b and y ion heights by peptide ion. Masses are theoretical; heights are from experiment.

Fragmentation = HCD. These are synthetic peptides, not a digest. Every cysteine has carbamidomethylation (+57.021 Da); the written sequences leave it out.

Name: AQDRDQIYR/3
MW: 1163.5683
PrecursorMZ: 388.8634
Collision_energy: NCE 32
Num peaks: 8
175.1190 100 y1+
338.1823 51 y2+
425.7301 34 y6++
451.2664 20 y3+
483.2436 77 y7++
547.2729 49 y8++
579.3250 18 y4+
694.3519 15 y5+

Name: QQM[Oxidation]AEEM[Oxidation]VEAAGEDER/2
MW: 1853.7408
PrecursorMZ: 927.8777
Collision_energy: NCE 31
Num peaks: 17
175.1190 9 y1+
257.1244 31 b2+
304.1616 82 y2+
404.1598 9 b3+
419.1885 24 y3+
475.1969 7 b4+
548.2311 7 y4+
604.2396 7 b5+
605.2526 76 y5+
676.2897 65 y6+
747.3268 92 y7+
876.3694 100 y8+
975.4378 58 y9+
1122.4731 30 y10+
1251.5157 39 y11+
1380.5583 24 y12+
1451.5955 14 y13+

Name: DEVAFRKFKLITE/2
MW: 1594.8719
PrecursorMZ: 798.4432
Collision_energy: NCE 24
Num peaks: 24
148.0604 2 y1+
245.0768 8 b2+
249.1081 12 y2+
344.1452 4 b3+
362.1922 4 y3+
415.1823 3 b4+
475.2762 3 y4+
561.3087 7 b9++
603.3712 5 y5+
617.8508 24 b10++
626.8743 3 y10++
674.3928 100 b11++
676.4084 14 y11++
718.3519 2 b6+
724.9166 51 b12++
740.9297 17 y12++
750.4396 2 y6+
846.4468 4 b7+
878.5346 1 y7+
993.5153 4 b8+
1121.6102 7 b9+
1234.6942 3 b10+
1252.7412 2 y10+
1347.7783 2 b11+

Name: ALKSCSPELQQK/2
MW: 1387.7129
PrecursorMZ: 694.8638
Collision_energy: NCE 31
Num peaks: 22
147.1128 10 y1+
185.1284 7 b2+
275.1714 13 y2+
313.2234 7 b3+
400.2554 17 b4+
403.2299 12 y3+
493.7524 1 b9++
516.3140 16 y4+
560.2861 7 b5+
602.8032 89 y10++
645.3566 1 y5+
647.3181 10 b6+
659.3452 11 y11++
742.4094 39 y6+
829.4414 29 y7+
873.4135 10 b8+
986.4976 8 b9+
989.4720 31 y8+
1076.5040 100 y9+
1114.5562 8 b10+
1204.5990 17 y10+
1242.6147 3 b11+

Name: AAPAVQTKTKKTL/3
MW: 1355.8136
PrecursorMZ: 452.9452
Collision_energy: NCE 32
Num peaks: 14
132.1019 6 y1+
143.0815 36 b2+
233.1496 17 y2+
240.1343 3 b3+
361.2445 8 y3+
474.2979 6 y8++
523.8320 39 y9++
559.3506 78 y10++
590.3872 11 y5+
607.8770 100 y11++
718.4822 6 y6+
819.5298 14 y7+
947.5884 8 y8+
1046.6569 6 y9+

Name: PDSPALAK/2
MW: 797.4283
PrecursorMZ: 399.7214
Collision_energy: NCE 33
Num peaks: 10
147.1128 100 y1+
213.0870 60 b2+
218.1499 50 y2+
300.1190 38 b3+
331.2340 24 y3+
402.2711 9 y4+
468.2089 36 b5+
499.3239 44 y5+
586.3559 55 y6+
701.3828 69 y7+

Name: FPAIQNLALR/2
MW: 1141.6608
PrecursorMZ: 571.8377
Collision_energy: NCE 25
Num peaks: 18
175.1190 4 y1+
245.1284 16 b2+
288.2030 3 y2+
316.1656 16 b3+
359.2401 6 y3+
429.2496 9 b4+
449.7771 2 y8++
472.3242 3 y4+
498.3035 100 y9++
557.3082 3 b5+
586.3671 12 y5+
714.4257 35 y6+
784.4352 1 b7+
827.5098 20 y7+
855.4723 1 b8+
898.5469 37 y8+
968.5564 1 b9+
995.5997 6 y9+

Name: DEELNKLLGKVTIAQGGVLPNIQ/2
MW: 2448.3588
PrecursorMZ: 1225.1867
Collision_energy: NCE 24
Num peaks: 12
471.2562 100 y4+
584.3402 25 y5+
990.0622 25 b19++
996.5472 25 y10+
1095.6101 12 b21++
1152.1521 62 b22++
1167.6732 12 y22++
1239.6943 12 b11+
1453.8260 25 b13+
1494.8639 12 y15+
1866.0331 12 b18+
1979.1172 38 b19+

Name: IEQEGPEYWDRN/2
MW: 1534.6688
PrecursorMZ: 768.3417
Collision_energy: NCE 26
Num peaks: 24
133.0608 2 y1+
243.1339 31 b2+
289.1619 13 y2+
371.1925 27 b3+
404.1888 21 y3+
490.2170 7 y7++
500.2351 15 b4+
518.7278 6 y8++
557.2566 7 b5+
583.2491 2 y9++
590.2681 39 y4+
647.2784 29 y10++
702.3149 3 b11++
711.7997 5 y11++
753.3315 28 y5+
783.3519 3 b7+
882.3741 4 y6+
946.4153 4 b8+
979.4268 56 y7+
1036.4482 100 y8+
1132.4945 2 b9+
1165.4908 48 y9+
1293.5494 25 y10+
1422.5920 5 y11+

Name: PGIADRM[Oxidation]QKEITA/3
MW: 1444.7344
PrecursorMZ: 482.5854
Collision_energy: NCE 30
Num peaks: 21
155.0815 49 b2+
191.1026 75 y2+
268.1656 12 b3+
304.1867 4 y3+
305.6690 3 b6++
339.2027 5 b4+
379.1867 1 b7++
433.2293 4 y4+
443.2160 5 b8++
454.2296 7 b5+
496.7633 8 y8++
507.2635 16 b9++
554.2768 7 y9++
561.3243 3 y5+
571.7848 53 b10++
589.7953 34 y10++
628.3268 34 b11++
646.3373 27 y11++
674.8481 100 y12++
678.8506 5 b12++
885.4247 1 b8+

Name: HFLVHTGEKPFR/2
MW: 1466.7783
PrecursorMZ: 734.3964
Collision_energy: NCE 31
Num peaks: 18
175.1190 53 y1+
285.1346 100 b2+
398.2187 35 b3+
419.2401 16 y3+
497.2871 36 b4+
525.2800 7 b9++
535.7907 9 y9++
547.3351 25 y4+
592.3328 14 y10++
634.3460 9 b5+
665.8669 28 y11++
733.3992 27 y6+
834.4468 41 y7+
921.4577 13 b8+
971.5057 73 y8+
1070.5741 44 y9+
1183.6582 69 y10+
1330.7267 14 y11+